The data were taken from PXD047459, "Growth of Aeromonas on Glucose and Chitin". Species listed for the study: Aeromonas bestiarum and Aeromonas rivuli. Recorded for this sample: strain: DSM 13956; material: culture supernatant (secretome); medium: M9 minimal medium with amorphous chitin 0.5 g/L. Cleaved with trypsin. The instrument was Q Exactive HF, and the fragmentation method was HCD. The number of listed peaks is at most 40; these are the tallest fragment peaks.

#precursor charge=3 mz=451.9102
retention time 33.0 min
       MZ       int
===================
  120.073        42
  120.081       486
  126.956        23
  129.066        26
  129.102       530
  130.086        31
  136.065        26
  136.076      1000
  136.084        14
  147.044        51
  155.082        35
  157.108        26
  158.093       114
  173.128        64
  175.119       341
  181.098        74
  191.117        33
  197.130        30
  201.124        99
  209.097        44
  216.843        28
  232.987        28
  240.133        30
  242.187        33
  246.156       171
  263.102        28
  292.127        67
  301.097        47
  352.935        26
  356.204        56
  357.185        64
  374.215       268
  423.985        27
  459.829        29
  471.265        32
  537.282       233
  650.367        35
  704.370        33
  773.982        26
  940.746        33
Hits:
1. IKEAFDLYQAR [98%]
Modifications: none | Elemental formula: C62H96N16O18 | Monoisotopic mass: 1352.7089 Da | Error: -0.1 ppm | Bond coverage: 6 of 10
Identified fragments: 175.12 = y1, 246.16 = y2, 374.22 = y3, 537.28 = y4, 650.37 = y5, 242.19 = b2, 704.37 = b6, 157.11 = y1-18, 158.09 = y1-17, 356.20 = y3-18, 357.19 = y3-17, 263.10 = internal-FD, 292.13 = internal-YQ, 120.08 = immonium F, 136.08 = immonium Y